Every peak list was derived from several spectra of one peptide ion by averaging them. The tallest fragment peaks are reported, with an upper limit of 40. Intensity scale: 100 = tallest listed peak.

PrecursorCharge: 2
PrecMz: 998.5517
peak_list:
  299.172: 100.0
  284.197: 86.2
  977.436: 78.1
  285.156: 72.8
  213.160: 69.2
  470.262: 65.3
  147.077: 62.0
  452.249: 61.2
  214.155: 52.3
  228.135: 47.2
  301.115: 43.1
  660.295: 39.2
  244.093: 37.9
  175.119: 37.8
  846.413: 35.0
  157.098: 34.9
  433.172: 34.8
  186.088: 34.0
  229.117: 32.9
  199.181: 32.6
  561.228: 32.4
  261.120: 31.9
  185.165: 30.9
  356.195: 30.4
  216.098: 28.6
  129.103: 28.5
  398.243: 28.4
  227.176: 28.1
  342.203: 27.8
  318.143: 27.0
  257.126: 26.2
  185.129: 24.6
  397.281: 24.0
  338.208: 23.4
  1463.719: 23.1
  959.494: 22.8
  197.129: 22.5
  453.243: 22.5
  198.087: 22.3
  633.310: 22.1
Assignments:
227.176 b(2) +LI
470.262 b(4) +QD
129.103 y(1)-H2O
338.208 b(3)-NH3
452.249 b(4)-H2O
453.243 b(4)-NH3
199.181 a(2)
Best candidate: LIQDPVTGLTVN(+0.98)GQIIGEK - 0.60

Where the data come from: Organism: Escherichia coli. Peptide fragmentation: HCD.